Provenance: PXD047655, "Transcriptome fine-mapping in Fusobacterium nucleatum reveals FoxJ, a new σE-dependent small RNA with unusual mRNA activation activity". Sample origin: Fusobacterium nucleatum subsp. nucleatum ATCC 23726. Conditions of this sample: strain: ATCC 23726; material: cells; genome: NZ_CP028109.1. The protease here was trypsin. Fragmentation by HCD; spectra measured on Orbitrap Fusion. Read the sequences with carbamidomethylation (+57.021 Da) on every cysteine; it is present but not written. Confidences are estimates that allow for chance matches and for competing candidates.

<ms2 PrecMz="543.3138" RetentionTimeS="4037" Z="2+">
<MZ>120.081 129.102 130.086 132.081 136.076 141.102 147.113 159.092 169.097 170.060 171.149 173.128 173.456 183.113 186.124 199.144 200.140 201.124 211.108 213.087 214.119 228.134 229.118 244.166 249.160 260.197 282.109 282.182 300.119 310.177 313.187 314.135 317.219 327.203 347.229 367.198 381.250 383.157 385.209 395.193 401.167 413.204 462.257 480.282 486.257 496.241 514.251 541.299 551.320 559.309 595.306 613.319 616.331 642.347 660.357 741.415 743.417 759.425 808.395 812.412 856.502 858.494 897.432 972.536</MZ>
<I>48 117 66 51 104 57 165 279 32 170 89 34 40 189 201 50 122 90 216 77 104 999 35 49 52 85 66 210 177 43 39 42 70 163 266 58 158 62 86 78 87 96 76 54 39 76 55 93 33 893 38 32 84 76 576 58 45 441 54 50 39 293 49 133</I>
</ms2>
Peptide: INVVTPDSLK
Confidence: 99%
Runners-up: none
Molecular formula: C48H84N12O16
Precursor mass error: +0.2 ppm
Backbone bonds with an ion: 9 of 9
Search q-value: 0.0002
Protein match: Outer membrane autotransporter barrel domain protein (HMPREF0397_1639, D5REK4)
Residues: 738-747
Species: Fusobacterium nucleatum
Neutral mass: 1084.613 Da
Stretches of unproven order: none
Annotation:
147.11	y1
260.20	y2
347.23	y3
462.26	y4
559.31	y5
660.36	y6
759.43	y7
858.49	y8
972.54	y9
228.13	b2
327.20	b3
129.10	y1-H2O
130.09	y1-NH3
541.30	y5-H2O
642.35	y6-H2O
741.42	y7-H2O
211.11	b2-NH3
310.18	b3-NH3
200.14	a2
171.15	VV-CO internal
173.13	VT-CO internal
183.11	VT-H2O internal
186.12	NV-CO internal
199.14	VV internal
201.12	VT internal
213.09	PD internal
214.12	NV internal
282.11	PDS-H2O internal
300.12	PDS internal
313.19	NVV internal
314.14	TPD internal
401.17	TPDS internal
413.20	VTPD internal